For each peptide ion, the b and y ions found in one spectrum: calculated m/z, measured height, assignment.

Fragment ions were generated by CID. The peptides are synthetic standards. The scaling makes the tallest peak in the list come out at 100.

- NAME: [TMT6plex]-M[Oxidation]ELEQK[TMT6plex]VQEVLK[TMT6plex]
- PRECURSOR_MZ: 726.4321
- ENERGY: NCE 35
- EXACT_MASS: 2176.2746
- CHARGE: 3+
peak_mz | Relative intensity | Annotation
359.239 | 3 | y4(2+)
376.276 | 82 | y1
377.206 | 21 | b1
489.360 | 73 | y2
506.248 | 12 | b2
588.428 | 73 | y3
617.349 | 48 | b6(2+)
619.332 | 15 | b3
651.431 | 42 | y7(2+)
666.883 | 70 | b7(2+)
715.461 | 73 | y8(2+)
730.913 | 3 | b8(2+)
748.375 | 21 | b4
779.982 | 27 | y9(2+)
795.434 | 82 | b9(2+)
836.524 | 82 | y10(2+)
844.968 | 45 | b10(2+)
845.529 | 100 | y5
876.433 | 9 | b5
901.045 | 42 | y11(2+)
901.510 | 85 | b11(2+)
944.598 | 36 | y6

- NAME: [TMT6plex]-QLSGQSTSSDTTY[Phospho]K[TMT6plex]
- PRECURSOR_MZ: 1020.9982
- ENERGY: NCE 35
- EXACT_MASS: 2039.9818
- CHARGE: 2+
peak_mz | Relative intensity | Annotation
358.229 | 24 | b1
376.276 | 25 | y1
471.313 | 26 | b2
558.345 | 14 | b3
615.366 | 13 | b4
619.305 | 15 | y2
649.789 | 4 | y9(2+)
713.819 | 2 | y10(2+)
720.353 | 14 | y3
742.329 | 4 | y11(2+)
743.425 | 38 | b5
785.845 | 6 | y12(2+)
821.401 | 100 | y4
830.457 | 19 | b6
842.387 | 4 | y13(2+)
931.505 | 34 | b7
936.428 | 18 | y5
1023.460 | 2 | y6
1105.569 | 12 | b9
1110.492 | 18 | y7
1211.539 | 16 | y8
1220.596 | 85 | b10
1298.571 | 22 | y9
1321.643 | 9 | b11
1422.691 | 9 | b12
1483.651 | 15 | y11
1570.683 | 13 | y12
1665.721 | 13 | b13
1683.768 | 8 | y13

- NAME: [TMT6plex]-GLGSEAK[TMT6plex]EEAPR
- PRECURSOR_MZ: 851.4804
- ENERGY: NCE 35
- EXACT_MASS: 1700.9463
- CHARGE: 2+
peak_mz | Relative intensity | Annotation
272.172 | 12 | y2
287.192 | 13 | b1
343.209 | 64 | y3
400.276 | 22 | b2
457.297 | 13 | b3
472.251 | 56 | y4
479.780 | 2 | y6(2+)
515.298 | 17 | y7(2+)
544.329 | 15 | b4
551.337 | 10 | b7(2+)
579.819 | 8 | y8(2+)
601.294 | 22 | y5
615.858 | 22 | b8(2+)
623.335 | 5 | y9(2+)
651.846 | 15 | y10(2+)
673.372 | 61 | b5
680.380 | 62 | b9(2+)
708.388 | 15 | y11(2+)
715.898 | 76 | b10(2+)
744.409 | 14 | b6
764.425 | 41 | b11(2+)
958.552 | 15 | y6
1029.589 | 76 | y7
1101.667 | 25 | b7
1158.632 | 16 | y8
1230.709 | 77 | b8
1245.664 | 13 | y9
1302.685 | 50 | y10
1359.752 | 100 | b9
1415.769 | 13 | y11
1430.789 | 33 | b10
1527.842 | 21 | b11

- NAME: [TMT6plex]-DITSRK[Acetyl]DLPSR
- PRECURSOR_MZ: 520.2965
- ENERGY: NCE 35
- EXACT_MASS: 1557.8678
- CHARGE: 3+
peak_mz | Relative intensity | Annotation
175.119 | 4 | y1
345.197 | 9 | b1
359.204 | 9 | y3
379.214 | 1 | y6(2+)
401.735 | 6 | b5(2+)
457.264 | 1 | y7(2+)
458.281 | 4 | b2
472.288 | 46 | y4
486.787 | 2 | b6(2+)
500.780 | 4 | y8(2+)
544.301 | 100 | b7(2+)
551.304 | 1 | y9(2+)
559.329 | 4 | b3
587.315 | 9 | y5
600.843 | 19 | b8(2+)
607.846 | 17 | y10(2+)
646.361 | 2 | b4
649.369 | 4 | b9(2+)
692.885 | 21 | b10(2+)
757.420 | 6 | y6
802.462 | 4 | b5

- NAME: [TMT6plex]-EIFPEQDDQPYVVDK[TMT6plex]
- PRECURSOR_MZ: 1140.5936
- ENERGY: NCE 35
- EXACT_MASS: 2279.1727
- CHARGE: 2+
peak_mz | Relative intensity | Annotation
359.213 | 27 | b1
376.276 | 38 | y1
472.297 | 40 | b2
491.303 | 17 | y2
539.311 | 1 | y7(2+)
590.371 | 28 | y3
619.365 | 81 | b3
689.440 | 13 | y4
716.418 | 4 | b4
718.367 | 1 | y10(2+)
831.415 | 6 | y12(2+)
845.461 | 23 | b5
852.503 | 9 | y5
904.949 | 8 | y13(2+)
949.556 | 63 | y6
973.519 | 17 | b6
1077.614 | 53 | y7
1088.546 | 53 | b7
1192.641 | 40 | y8
1203.573 | 100 | b8
1307.668 | 15 | y9
1331.632 | 41 | b9
1428.684 | 2 | b10
1435.727 | 12 | y10
1564.769 | 4 | y11
1591.748 | 7 | b11
1661.822 | 81 | y12
1690.816 | 17 | b12
1789.885 | 9 | b13
1808.890 | 19 | y13
1904.911 | 38 | b14
1921.974 | 7 | y14

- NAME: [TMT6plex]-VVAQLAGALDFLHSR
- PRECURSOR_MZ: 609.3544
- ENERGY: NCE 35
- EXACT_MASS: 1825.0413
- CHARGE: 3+
peak_mz | Relative intensity | Annotation
175.119 | 2 | y1
200.109 | 3 | y3(2+)
256.651 | 1 | y4(2+)
262.151 | 14 | y2
329.239 | 4 | b1
330.185 | 12 | y5(2+)
387.698 | 5 | y6(2+)
399.210 | 32 | y3
428.307 | 12 | b2
444.240 | 12 | y7(2+)
479.759 | 11 | y8(2+)
499.344 | 18 | b3
508.270 | 24 | y9(2+)
512.294 | 21 | y4
543.788 | 29 | y10(2+)
627.403 | 100 | b4
659.362 | 28 | y5
699.878 | 2 | y13(2+)
740.487 | 31 | b5
749.412 | 2 | y14(2+)
774.389 | 59 | y6
782.956 | 29 | b13(2+)
811.524 | 25 | b6
826.472 | 13 | b14(2+)
868.545 | 14 | b7
887.473 | 35 | y7
939.582 | 21 | b8
958.510 | 8 | y8
1015.532 | 41 | y9
1052.667 | 3 | b9
1086.569 | 10 | y10
1167.693 | 8 | b10
1199.653 | 2 | y11
1314.762 | 1 | b11
1427.846 | 2 | b12

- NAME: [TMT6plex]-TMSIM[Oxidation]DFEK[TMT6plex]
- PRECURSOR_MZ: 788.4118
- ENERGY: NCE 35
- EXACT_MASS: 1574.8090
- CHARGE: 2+
peak_mz | Relative intensity | Annotation
331.218 | 9 | b1
376.276 | 24 | y1
462.258 | 10 | b2
505.318 | 9 | y2
549.290 | 15 | b3
652.387 | 100 | y3
662.374 | 16 | b4
767.414 | 13 | y4
809.410 | 4 | b5
914.449 | 9 | y5
924.437 | 51 | b6
1027.533 | 4 | y6
1071.505 | 4 | b7
1114.565 | 9 | y7
1200.548 | 13 | b8
1245.606 | 8 | y8

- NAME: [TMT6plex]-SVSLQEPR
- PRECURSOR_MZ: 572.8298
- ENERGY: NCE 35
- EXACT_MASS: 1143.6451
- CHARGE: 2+
peak_mz | Relative intensity | Annotation
175.119 | 6 | y1
272.172 | 77 | y2
317.202 | 5 | b1
416.271 | 5 | b2
503.303 | 6 | b3
529.273 | 2 | y4
616.387 | 8 | b4
642.357 | 2 | y5
729.389 | 7 | y6
744.445 | 17 | b5
828.457 | 6 | y7
873.488 | 100 | b6
970.541 | 2 | b7